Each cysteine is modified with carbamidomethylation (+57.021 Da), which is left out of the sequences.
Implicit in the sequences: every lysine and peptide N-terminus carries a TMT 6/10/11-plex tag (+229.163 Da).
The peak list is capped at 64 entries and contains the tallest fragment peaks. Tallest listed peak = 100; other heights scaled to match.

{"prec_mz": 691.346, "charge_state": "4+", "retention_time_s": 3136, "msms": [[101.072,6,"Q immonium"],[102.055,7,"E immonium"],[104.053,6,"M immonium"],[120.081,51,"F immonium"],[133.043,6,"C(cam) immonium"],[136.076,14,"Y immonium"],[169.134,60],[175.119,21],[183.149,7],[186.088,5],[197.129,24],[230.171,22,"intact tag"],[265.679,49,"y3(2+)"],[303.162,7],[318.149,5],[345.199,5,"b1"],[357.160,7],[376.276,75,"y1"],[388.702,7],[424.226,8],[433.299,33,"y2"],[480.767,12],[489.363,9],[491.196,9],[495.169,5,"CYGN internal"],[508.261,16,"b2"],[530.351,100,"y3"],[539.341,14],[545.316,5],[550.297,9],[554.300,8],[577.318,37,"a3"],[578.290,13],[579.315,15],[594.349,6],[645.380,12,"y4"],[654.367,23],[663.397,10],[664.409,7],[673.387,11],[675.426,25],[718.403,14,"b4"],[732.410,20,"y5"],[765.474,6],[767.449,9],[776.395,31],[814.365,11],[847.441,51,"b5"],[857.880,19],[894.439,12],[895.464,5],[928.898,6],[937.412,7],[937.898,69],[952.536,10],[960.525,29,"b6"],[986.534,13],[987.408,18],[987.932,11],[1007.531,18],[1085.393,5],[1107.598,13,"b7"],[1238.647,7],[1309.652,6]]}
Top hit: DYPLELFMAQCYGNVSDPGK
Estimated confidence: near certain, 99%
PTMs: only the fixed ones
Calculated monoisotopic mass: 2761.3497 Da
Matched intensity: 49%
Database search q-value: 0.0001
Protein match: 2-oxoisovalerate dehydrogenase subunit alpha, mitochondrial (Bckdha, P11960)
Species: Rattus norvegicus
Measured neutral mass: 2761.355 Da
Residues the ladder does not order: P3-L4, M8-V15

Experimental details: Material from Rattus norvegicus was analysed. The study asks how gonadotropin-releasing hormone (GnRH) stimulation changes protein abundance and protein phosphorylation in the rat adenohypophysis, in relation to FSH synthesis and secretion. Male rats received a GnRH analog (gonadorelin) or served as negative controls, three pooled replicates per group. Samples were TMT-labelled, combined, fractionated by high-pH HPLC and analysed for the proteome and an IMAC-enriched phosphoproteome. Sample details: material: adenohypophysis; multiplexed conditions: negative control and GnRH (gonadorelin) treated. Proteins were digested with trypsin. Acquisition details: instrument Q Exactive HF, fragmentation HCD.